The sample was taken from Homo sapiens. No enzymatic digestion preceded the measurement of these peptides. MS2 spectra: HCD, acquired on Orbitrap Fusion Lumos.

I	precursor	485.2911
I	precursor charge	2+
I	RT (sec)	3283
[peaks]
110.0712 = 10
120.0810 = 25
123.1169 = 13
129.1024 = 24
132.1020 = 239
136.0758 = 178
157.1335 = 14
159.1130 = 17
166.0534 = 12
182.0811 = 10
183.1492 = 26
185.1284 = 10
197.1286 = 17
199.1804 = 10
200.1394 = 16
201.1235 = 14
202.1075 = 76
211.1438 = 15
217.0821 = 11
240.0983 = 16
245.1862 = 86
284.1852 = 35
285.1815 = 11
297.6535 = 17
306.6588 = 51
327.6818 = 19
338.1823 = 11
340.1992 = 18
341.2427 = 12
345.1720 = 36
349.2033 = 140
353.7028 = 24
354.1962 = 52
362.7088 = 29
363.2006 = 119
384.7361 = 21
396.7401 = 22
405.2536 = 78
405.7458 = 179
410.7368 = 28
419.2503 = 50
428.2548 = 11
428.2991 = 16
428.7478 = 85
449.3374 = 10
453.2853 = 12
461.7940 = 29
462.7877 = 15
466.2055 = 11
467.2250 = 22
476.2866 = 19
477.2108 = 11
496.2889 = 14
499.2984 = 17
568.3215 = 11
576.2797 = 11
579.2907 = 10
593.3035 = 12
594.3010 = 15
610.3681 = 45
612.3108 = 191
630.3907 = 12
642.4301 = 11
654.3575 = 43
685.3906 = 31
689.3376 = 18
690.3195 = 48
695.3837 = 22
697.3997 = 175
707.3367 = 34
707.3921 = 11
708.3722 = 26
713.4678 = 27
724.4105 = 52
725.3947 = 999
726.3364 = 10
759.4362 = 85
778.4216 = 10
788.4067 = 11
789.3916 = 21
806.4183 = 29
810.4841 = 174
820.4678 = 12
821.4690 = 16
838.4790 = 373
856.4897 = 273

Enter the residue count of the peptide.
9 residues.

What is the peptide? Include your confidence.
1) LPERASAIL, almost certain

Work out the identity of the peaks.
y1 132.10, int(AI-CO) 157.13, a2 183.15, int(AI) 185.13, b2 211.14, y2 245.19, b6^2+ 327.68, b7-H2O^2+ 354.20, b7^2+ 363.20, b8-H2O^2+ 410.74, y8^2+ 428.75, prec-H2O^2+ 476.29, b4 496.29, int(PERASA) 612.31, y6 630.39, b6 654.36, a7 697.40, b7-NH3 708.37, b7 725.39, y7 759.44, a8 810.48, b8-H2O 820.47, b8 838.48, y8 856.49

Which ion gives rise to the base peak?
For m/z 725.3947, the assignment is b7: the first 7 residues (LPERASA), charge 1+.

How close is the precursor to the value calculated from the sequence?
Theoretical m/z = 485.2900, thus error = +2.2 ppm.

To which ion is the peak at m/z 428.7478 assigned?
The signal at m/z 428.7478 is annotated y8^2+: the last 8 residues (PERASAIL), charge 2+.

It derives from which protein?
17-beta-hydroxysteroid dehydrogenase 13 (HSD17B13, Q7Z5P4), residues 273 to 281.